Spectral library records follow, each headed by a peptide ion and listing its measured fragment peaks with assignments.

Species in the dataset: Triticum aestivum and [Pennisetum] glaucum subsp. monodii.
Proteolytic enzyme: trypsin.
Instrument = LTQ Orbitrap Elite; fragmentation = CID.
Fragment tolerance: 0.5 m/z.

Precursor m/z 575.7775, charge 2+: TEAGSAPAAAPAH
175.13 <7>
203.12 <5> a2
231.13 <12> b2
269.28 <8> y6++
274.24 <14> a3
288.11 <9>
324.07 <10> y3
388.07 <6>
395.38 <11> y4
446.22 <5> b5
450.10 <6>
451.68 <8>
452.44 <8>
460.73 <14> y11++
472.86 <6>
481.23 <17>
482.21 <9>
489.53 <5>
499.24 <41> b6-H2O
500.25 <11> b6-H2O M+1
517.15 <21> b6
518.18 <7> b6 M+1
522.75 <6>
532.39 <15>
533.24 <24>
537.14 <6>
543.96 <11>
549.16 <8>
634.33 <100> y7
635.52 <26> y7 M+1
705.40 <19> y8
716.41 <13>
792.57 <8> y9
809.49 <5> b10-H2O
813.17 <5>
827.47 <7> b10
849.47 <16> y10
877.24 <10>
920.48 <24> y11
921.54 <9> y11 M+1
P(correct): 0.99

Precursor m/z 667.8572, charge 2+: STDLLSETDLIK
286.15 <7> b3-H2O
304.09 <9> b3
358.34 <32>
389.28 <8> a4
417.42 <14> b4
488.42 <10> y4
494.27 <12>
502.27 <10> a5
512.48 <12> b5-H2O
530.32 <20> b5
537.52 <7>
554.39 <6>
573.77 <11> y10++
589.48 <22> y5
599.34 <7> b6-H2O
609.87 <8>
615.30 <7>
622.28 <6>
624.10 <8>
625.58 <9>
633.22 <11>
680.57 <12>
704.76 <7>
709.75 <10>
710.40 <8>
715.12 <7>
718.49 <21> y6
719.65 <8> y6 M+1
746.46 <6> b7
787.56 <6> y7-H2O
805.50 <100> y7
806.51 <28> y7 M+1
862.81 <8>
863.50 <9>
900.65 <6> y8-H2O
918.57 <40> y8
919.76 <14> y8 M+1
1146.73 <7> y10
1188.72 <7> b11
1189.79 <7> b11 M+1
P(correct): 0.99

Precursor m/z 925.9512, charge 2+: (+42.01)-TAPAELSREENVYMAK
349.32 <25> y3
512.24 <50> b5 or y4
513.60 <50>
514.31 <24>
529.44 <17>
563.55 <58>
661.63 <20>
670.37 <93> y11++ or b12++
671.03 <31>
725.55 <24> y6
731.67 <22>
819.02 <59> y14++
819.80 <45>
854.48 <42> y7
855.33 <18> y7 M+1
868.52 <19> b8
882.42 <18>
883.42 <21>
950.46 <32>
997.55 <22> b9
1028.71 <18>
1126.57 <55> b10
1127.52 <31> b10 M+1
1240.56 <56> b11
1241.68 <30> b11 M+1
1311.63 <37>
1312.58 <20>
1322.89 <22>
1339.72 <100> y11
1340.70 <66> y11 M+1
1341.58 <21>
1502.74 <61> b13
1503.95 <39>
1504.73 <17>
1633.73 <67> b14
1634.83 <53> b14 M+1
1636.88 <21> y14
1704.94 <49> b15
1705.77 <30> b15 M+1
1706.81 <21>
P(correct): 0.99

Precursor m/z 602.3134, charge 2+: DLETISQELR
200.98 <12> a2
228.99 <13> b2
288.05 <10>
358.08 <12> b3
417.22 <14> y3
418.16 <5> y3 M+1
441.21 <17> b4-H2O
459.28 <13> b4
470.35 <9>
480.08 <5>
488.31 <11> y8++
490.11 <5>
526.38 <9>
527.35 <5>
536.45 <8>
544.36 <5> a5
545.32 <21> y4
546.29 <7> y4 M+1
554.32 <49> b5-H2O
555.32 <16> b5-H2O M+1
559.21 <8>
567.97 <5>
571.58 <6>
572.32 <21> b5
573.47 <7> b5 M+1
615.34 <6> y5-NH3
632.39 <100> y5
633.36 <41> y5 M+1
634.35 <7>
641.32 <8> b6-H2O
659.31 <9> b6
745.40 <29> y6
746.45 <13> y6 M+1
751.29 <5>
846.51 <32> y7
847.54 <15> y7 M+1
957.54 <6> y8-H2O
975.58 <12> y8
976.45 <5> y8 M+1
1029.68 <6> b9
P(correct): 0.99